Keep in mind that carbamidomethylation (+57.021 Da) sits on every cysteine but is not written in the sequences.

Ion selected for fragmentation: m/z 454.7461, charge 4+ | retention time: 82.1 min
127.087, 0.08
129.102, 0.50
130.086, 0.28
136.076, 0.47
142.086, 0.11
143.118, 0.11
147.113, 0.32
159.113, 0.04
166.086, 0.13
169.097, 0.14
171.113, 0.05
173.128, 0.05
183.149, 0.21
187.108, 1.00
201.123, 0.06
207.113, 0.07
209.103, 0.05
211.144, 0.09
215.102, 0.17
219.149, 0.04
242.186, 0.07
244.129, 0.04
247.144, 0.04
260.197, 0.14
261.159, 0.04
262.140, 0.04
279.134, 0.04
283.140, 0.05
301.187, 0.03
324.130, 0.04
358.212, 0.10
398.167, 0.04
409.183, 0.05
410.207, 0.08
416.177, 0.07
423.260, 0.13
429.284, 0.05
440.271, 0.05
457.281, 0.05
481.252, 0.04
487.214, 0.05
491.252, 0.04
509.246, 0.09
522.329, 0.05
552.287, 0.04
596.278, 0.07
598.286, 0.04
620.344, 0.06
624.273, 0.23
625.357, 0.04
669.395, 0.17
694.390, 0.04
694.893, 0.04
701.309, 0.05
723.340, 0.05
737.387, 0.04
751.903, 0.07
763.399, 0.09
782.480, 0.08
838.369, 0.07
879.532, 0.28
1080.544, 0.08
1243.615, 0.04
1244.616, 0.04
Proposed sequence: VDVN[Deamidated]GKDAHPLFVYLK
Estimated probability: 0.95
Chemical formula: C85H130N20O24
Bond coverage: 10 of 15
Protein: Glutathione peroxidase (GPX, E6ZG62)
Species: Dicentrarchus labrax
Measured neutral mass: 1814.955 Da
Residues whose order the peaks leave open: V1-D2, G5-H9
Matched peaks:
127.087, 0.08 = n/a
129.102, 0.50 = y1-H2O
130.086, 0.28 = y1-NH3
136.076, 0.47 = immonium Y
142.086, 0.11 = n/a
143.118, 0.11 = n/a
147.113, 0.32 = y1
159.113, 0.04 = n/a
166.086, 0.13 = n/a
169.097, 0.14 = n/a
171.113, 0.05 = n/a
173.128, 0.05 = n/a
183.149, 0.21 = internal PL-CO
187.108, 1.00 = a2
201.123, 0.06 = n/a
207.113, 0.07 = n/a
209.103, 0.05 = internal AH
211.144, 0.09 = internal PL
215.102, 0.17 = b2
219.149, 0.04 = internal FV-CO
242.186, 0.07 = y2-H2O
244.129, 0.04 = internal KD
247.144, 0.04 = internal FV
260.197, 0.14 = y2
261.159, 0.04 = internal LF
262.140, 0.04 = n/a
279.134, 0.04 = n/a
283.140, 0.05 = n/a
301.187, 0.03 = n/a
324.130, 0.04 = internal DAH
358.212, 0.10 = internal PLF
398.167, 0.04 = n/a
409.183, 0.05 = n/a
410.207, 0.08 = internal FVY
416.177, 0.07 = internal N[Deamidated]GKD
423.260, 0.13 = y3
429.284, 0.05 = n/a
440.271, 0.05 = y7(2+)
457.281, 0.05 = internal PLFV
481.252, 0.04 = n/a
487.214, 0.05 = n/a
491.252, 0.04 = n/a
509.246, 0.09 = n/a
522.329, 0.05 = y4
552.287, 0.04 = n/a
596.278, 0.07 = n/a
598.286, 0.04 = n/a
620.344, 0.06 = internal PLFVY
624.273, 0.23 = n/a
625.357, 0.04 = n/a
669.395, 0.17 = y5
694.390, 0.04 = y12(2+)
694.893, 0.04 = y12(2+) isotope
701.309, 0.05 = n/a
723.340, 0.05 = n/a
737.387, 0.04 = n/a
751.903, 0.07 = y13(2+)
763.399, 0.09 = n/a
782.480, 0.08 = y6
838.369, 0.07 = n/a
879.532, 0.28 = y7
1080.544, 0.08 = n/a
1243.615, 0.04 = n/a
1244.616, 0.04 = n/a

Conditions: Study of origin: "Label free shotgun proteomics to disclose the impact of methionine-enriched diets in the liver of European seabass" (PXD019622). Sample source (organism): Dicentrarchus labrax. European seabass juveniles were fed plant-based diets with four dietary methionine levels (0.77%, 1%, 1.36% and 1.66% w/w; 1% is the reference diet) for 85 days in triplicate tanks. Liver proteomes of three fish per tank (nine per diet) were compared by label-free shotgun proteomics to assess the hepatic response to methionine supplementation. Sample conditions: material: liver; time: 85 days of feeding. Cleaved with trypsin. Mass spectrometer used: Q Exactive.